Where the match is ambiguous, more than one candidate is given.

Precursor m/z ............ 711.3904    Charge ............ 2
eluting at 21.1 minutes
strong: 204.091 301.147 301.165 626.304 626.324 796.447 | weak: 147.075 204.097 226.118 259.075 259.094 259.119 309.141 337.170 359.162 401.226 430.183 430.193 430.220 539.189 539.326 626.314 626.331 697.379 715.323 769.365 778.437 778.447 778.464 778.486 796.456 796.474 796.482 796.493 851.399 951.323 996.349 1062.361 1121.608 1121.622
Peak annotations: {"y3": 301.147, "y8": 796.447, "b3": 226.118, "y2": 204.097, "b9": 796.456, "b7": 626.331, "b6": 539.326, "y1": 147.075, "y6": 626.314, "y4": 430.193, "b8": 697.379, "b12": 1121.622, "b9-18": 778.447}
Possible identities:
1. GPAVLTSAVPVEPGQ (99%)
Modifications: none
Formula: C63H104N16O21
Protein match: Agrin (AGRN, O00468)

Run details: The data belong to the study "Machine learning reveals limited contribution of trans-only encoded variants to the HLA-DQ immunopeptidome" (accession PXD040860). The sample originates from Homo sapiens. The sample: run type: fraction series; strain: IHW09060; material: HLA-homozygous B lymphoblastoid cells; medium: RPMI with 15% fetal bovine serum and sodium pyruvate; extract: HLA-DQ-bound peptides (SPVL3 antibody affinity eluate); fraction: RP-HPLC fraction 20. The spectra come from peptides that were not subjected to protease digestion. Which instrument? TripleTOF 5600.